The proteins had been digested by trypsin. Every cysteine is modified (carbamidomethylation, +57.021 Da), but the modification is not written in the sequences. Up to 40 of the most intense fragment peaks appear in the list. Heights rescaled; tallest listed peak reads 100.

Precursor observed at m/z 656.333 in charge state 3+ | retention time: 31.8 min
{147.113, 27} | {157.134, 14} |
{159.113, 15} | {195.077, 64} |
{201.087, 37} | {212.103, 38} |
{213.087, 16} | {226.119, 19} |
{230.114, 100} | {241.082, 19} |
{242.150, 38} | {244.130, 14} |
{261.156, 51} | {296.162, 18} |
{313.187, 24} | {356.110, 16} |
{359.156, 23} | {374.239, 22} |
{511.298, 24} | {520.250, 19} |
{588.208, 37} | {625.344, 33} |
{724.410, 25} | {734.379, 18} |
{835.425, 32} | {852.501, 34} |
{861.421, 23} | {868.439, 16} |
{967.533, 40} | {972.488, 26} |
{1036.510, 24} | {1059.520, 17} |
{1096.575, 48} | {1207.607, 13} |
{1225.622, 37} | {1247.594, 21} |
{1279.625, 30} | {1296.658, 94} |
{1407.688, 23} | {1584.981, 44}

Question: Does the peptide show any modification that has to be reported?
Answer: No reportable modification.

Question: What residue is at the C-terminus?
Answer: Lysine, symbol K.

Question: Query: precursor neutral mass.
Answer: Take the m/z, subtract 1.00728, multiply what remains by 3, and you get 1965.977 Da.

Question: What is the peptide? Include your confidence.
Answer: TQEALQAEEDKVNHLNK [0.99]

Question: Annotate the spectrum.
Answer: 147.11 [y1], 261.16 [y2], 374.24 [y3], 511.30 [y4], 625.34 [y5], 724.41 [y6], 852.50 [y7], 967.53 [y8], 1096.58 [y9], 1225.62 [y10], 1296.66 [y11], 230.11 [b2], 359.16 [b3], 244.13 [y2-NH3], 1207.61 [y10-H2O], 1279.63 [y11-NH3], 1407.69 [y12-NH3], 212.10 [b2-H2O], 213.09 [b2-NH3], 201.09 [internal EA], 242.15 [internal LQ], 313.19 [internal ALQ]

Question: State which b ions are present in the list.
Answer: b2 and b3.

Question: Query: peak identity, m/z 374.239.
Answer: m/z 374.239 represents y3, namely the last 3 residues (LNK), charge 1+.

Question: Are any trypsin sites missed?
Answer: The sequence shows 1: after K11.